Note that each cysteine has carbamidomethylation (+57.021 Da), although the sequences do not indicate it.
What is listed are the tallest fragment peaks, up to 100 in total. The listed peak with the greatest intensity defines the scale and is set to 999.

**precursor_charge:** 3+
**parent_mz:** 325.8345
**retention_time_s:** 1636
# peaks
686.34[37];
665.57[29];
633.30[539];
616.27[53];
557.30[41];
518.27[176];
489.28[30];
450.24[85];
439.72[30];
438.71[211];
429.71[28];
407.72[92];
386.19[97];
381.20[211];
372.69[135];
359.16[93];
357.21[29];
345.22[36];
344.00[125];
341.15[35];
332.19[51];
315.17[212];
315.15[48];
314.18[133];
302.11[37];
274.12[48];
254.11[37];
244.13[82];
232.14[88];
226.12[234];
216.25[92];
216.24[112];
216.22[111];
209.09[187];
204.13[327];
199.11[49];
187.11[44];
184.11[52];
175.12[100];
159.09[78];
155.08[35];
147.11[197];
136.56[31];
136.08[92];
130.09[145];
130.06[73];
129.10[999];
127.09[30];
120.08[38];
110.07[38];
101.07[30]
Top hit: VDKDWQGK [almost certain]
Modifications: none; Calculated monoisotopic mass: 974.4821 Da; Bond coverage: 7 of 7; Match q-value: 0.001
Ion assignments: y1 at 147.11 | y2 at 204.13 | y3 at 332.19 | y4 at 518.27 | y5 at 633.30 | y6++ at 381.20 | y7++ at 438.71 | y1-H2O at 129.10 | y1-NH3 at 130.09 | y3-H2O at 314.18 | y3-NH3 at 315.17 | y5-NH3 at 616.27 | y6-NH3++ at 372.69 | y7-H2O++ at 429.71 | a2 at 187.11 | internal-DK at 244.13 | internal-DW-CO at 274.12 | internal-DW at 302.11 | internal-WQ at 315.15 | internal-DKD at 359.16 | Q immonium at 101.07 | W immonium at 159.09

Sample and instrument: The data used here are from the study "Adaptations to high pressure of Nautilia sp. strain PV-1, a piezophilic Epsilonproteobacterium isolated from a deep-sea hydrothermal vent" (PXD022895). Sampled organism(s): Nautilia sp. PV-1. Conditions of this sample: strain: PV-1; material: cells; genome: NZ_CP026530. The enzyme used for digestion was trypsin. Run on Q Exactive HF.